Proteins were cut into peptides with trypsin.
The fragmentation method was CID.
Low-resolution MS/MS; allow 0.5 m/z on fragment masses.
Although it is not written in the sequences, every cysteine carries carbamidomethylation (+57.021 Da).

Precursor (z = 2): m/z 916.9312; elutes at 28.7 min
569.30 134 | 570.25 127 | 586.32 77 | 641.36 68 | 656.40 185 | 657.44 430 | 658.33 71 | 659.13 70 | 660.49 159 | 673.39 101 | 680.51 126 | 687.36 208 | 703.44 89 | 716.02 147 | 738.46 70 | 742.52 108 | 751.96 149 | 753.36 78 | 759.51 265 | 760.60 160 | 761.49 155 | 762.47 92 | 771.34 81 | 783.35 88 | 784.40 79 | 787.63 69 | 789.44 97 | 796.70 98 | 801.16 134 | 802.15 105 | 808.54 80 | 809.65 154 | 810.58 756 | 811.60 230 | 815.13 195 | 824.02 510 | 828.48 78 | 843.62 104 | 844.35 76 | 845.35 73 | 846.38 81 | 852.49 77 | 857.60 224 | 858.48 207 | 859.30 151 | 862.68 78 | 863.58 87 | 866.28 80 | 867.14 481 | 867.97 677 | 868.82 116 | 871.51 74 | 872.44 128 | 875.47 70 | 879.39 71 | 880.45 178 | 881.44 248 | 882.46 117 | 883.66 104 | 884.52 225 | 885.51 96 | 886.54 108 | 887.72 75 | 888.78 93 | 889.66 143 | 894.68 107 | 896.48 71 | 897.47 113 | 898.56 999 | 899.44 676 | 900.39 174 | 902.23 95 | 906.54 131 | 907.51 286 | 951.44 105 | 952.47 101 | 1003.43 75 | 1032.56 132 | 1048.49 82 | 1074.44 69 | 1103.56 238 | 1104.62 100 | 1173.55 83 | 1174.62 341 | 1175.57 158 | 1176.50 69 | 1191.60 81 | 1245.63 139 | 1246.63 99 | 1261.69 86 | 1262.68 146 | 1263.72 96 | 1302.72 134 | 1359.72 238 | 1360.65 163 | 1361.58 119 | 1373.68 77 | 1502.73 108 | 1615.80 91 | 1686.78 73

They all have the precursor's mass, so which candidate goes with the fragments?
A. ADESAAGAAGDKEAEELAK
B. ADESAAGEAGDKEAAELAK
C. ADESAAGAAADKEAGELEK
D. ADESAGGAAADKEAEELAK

ADESAGGAAADKEAEELAK, choice D. The matched b and y ions number 20 for A, 17 for B, 11 for C and 24 for D.

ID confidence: confident
Labelled peaks: 641.36: b(8)-H2O | 660.49: y(6) | 680.51: y(14)++ | 716.02: y(15)++ | 759.51: y(16)++ | 783.35: b(10)-H2O | 789.44: y(7) | 824.02: y(17)++ | 881.44: y(18)++ | 1032.56: y(9) | 1103.56: y(10) | 1104.62: y(10) isotope | 1173.55: b(13) | 1174.62: y(11) | 1175.57: y(11) isotope | 1245.63: y(12) | 1246.63: y(12) isotope | 1302.72: y(13) | 1359.72: y(14) | 1360.65: y(14) isotope | 1373.68: b(15) | 1502.73: b(16) | 1615.80: b(17) | 1686.78: b(18)